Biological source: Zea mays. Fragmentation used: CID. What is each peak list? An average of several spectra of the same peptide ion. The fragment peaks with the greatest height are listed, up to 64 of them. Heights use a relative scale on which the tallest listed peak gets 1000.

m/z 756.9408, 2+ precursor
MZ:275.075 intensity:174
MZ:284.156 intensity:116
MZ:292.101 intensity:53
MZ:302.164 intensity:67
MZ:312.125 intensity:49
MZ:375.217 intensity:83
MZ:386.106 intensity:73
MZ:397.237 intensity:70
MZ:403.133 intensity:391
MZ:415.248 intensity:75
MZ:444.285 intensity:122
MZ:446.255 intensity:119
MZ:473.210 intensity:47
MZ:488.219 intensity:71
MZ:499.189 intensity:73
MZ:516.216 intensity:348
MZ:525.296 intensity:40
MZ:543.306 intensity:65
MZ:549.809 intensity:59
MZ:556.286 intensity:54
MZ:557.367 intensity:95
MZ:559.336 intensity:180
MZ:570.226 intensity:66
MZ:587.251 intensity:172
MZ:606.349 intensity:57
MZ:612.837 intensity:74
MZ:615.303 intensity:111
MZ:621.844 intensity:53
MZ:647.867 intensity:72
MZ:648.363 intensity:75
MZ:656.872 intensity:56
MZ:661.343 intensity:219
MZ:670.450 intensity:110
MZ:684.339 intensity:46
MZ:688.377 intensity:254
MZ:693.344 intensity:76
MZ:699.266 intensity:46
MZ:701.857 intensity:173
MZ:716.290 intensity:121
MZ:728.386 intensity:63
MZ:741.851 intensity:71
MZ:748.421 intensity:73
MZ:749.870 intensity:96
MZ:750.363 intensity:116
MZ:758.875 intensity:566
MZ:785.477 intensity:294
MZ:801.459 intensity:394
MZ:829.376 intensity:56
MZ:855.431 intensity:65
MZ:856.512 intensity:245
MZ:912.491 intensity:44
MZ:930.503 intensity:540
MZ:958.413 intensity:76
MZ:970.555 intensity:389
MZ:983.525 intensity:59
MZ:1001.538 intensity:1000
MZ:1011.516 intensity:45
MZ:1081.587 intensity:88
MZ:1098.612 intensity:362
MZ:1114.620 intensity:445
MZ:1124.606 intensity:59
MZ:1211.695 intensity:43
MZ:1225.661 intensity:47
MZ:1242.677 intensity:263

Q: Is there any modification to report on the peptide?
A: None.

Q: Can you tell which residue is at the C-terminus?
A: R, that is, arginine.

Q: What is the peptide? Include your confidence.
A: LSTIQNADLIAVVR (confidence 99%)

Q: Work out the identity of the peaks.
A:
y4: 444.29
y5: 557.37
y6: 670.45
y7: 785.48
y8: 856.51
y9: 970.56
y10: 1098.61
y10^2+: 549.81
y11: 1211.70
y11^2+: 606.35
y12^2+: 656.87
b3: 302.16
b4: 415.25
b5: 543.31
b7: 728.39
y10-17: 1081.59
y12-18^2+: 647.87
y12-17^2+: 648.36
b3-18: 284.16
b4-18: 397.24
b5-18: 525.30
p-17^2+: 748.42

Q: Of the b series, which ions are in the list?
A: b3, b4, b5 and b7.

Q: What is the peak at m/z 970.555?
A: m/z 970.555 is identified as y9, representing the last 9 residues (NADLIAVVR), charge 1+.

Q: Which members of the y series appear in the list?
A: y4, y5, y6, y7, y8, y9, y10, y11 and y12.